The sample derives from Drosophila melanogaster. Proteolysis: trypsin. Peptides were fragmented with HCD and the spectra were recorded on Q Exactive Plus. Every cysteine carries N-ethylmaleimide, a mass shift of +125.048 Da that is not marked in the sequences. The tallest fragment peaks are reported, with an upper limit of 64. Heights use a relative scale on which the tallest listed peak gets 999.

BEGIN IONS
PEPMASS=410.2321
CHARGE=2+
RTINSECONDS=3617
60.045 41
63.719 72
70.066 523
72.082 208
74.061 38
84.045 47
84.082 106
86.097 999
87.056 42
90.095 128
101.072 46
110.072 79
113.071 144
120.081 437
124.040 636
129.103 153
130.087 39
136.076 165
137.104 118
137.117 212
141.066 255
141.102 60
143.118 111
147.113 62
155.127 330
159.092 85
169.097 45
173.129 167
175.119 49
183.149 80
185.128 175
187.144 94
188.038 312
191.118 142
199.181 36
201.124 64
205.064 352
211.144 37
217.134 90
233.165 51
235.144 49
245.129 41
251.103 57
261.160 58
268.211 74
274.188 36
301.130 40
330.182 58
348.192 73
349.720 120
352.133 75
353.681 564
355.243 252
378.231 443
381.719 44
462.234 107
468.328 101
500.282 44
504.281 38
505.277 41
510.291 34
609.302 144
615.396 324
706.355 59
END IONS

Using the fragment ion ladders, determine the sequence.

The 2+ precursor ion, m/z 410.2321, has neutral mass 818.450 Da.

The y series is read from the C-terminus and starts from water plus a proton (19.018):
y1 155.127: +136.109 = K(+8.01)
y2 268.211: +113.084 = L/I
y3 355.243: +87.032 = S
y4 468.328: +113.085 = L/I
y5 615.396: +147.068 = F
The whole peptide (MH+) lies 204.06 above the last y ion, matching maybe G + M(+15.99); order not shown

b ladder (N-terminus first), start = proton (1.007):
b2 205.064: +204.057 = maybe G + M(+15.99); order not shown
b3 352.133: +147.069 = F

Sequence with mass gaps: <204.057>FLSLK(+8). Any L could be I.

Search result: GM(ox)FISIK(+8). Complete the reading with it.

Gap 204.057 -> GM(ox) (204.057)
Total: 818.445 Da calculated, 818.450 Da from the precursor.

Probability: 99%
Identified fragments:
- imm S, 60.045
- imm L/I, 86.097
- imm F, 120.081
- y1-H2O, 137.117
- b2-CH4SO, 141.066
- y1, 155.127
- b2, 205.064
- y2, 268.211
- int FIS-H2O, 330.182
- int FIS, 348.192
- y6-CH4SO^2+, 349.720
- b3, 352.133
- y3, 355.243
- prec-CH4SO^2+, 378.231
- y6^2+, 381.719
- y4, 468.328
- y5, 615.396